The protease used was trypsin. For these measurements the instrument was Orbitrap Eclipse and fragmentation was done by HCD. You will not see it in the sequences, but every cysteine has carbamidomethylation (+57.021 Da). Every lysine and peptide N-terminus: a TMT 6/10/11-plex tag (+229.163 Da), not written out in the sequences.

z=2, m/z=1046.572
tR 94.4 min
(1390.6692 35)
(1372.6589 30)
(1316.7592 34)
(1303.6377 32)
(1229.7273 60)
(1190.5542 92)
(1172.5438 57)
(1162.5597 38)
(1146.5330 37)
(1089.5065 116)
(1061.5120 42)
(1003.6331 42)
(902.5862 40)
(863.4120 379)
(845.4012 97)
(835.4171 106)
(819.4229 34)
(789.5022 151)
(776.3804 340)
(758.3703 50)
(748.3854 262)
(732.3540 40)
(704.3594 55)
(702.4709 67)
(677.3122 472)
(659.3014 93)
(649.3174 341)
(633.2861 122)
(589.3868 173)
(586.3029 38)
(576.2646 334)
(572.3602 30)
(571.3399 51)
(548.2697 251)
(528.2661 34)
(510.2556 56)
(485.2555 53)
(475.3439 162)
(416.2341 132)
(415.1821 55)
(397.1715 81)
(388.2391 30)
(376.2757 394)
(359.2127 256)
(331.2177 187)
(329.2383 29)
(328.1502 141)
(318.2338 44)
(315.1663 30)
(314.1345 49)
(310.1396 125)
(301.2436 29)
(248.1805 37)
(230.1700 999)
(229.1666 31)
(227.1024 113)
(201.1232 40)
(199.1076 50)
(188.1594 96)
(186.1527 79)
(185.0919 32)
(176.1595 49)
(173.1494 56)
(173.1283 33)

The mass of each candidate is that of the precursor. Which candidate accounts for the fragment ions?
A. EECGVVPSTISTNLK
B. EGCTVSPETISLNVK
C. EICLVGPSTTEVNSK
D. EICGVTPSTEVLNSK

The answer is B.

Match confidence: almost certain, 99%
Fragment matches: internal TV-CO = 173.1283, internal SP = 185.0919, internal PE-CO = 199.1076, internal TV = 201.1232, internal PE = 227.1024, intact tag = 230.1700, internal PET-H2O = 310.1396, internal SPE = 314.1345, internal SLN = 315.1663, internal PET = 328.1502, a1+ = 331.2177, b1+ = 359.2127, y1+ = 376.2757, a2+ = 388.2391, internal SPET = 415.1821, b2+ = 416.2341, y2+ = 475.3439, internal PETIS = 528.2661, a3+ = 548.2697, y3-NH3+ = 572.3602, b3+ = 576.2646, y3+ = 589.3868, a4+ = 649.3174, b4-H2O+ = 659.3014, b4+ = 677.3122, y4+ = 702.4709, a5+ = 748.3854, b5-H2O+ = 758.3703, b5+ = 776.3804, y5+ = 789.5022, a6+ = 835.4171, b6-H2O+ = 845.4012, b6+ = 863.4120, y6+ = 902.5862, y7+ = 1003.6331, a8+ = 1061.5120, b8+ = 1089.5065, a9+ = 1162.5597, b9-H2O+ = 1172.5438, b9+ = 1190.5542, y9+ = 1229.7273, b10+ = 1303.6377, y10+ = 1316.7592, b11-H2O+ = 1372.6589, b11+ = 1390.6692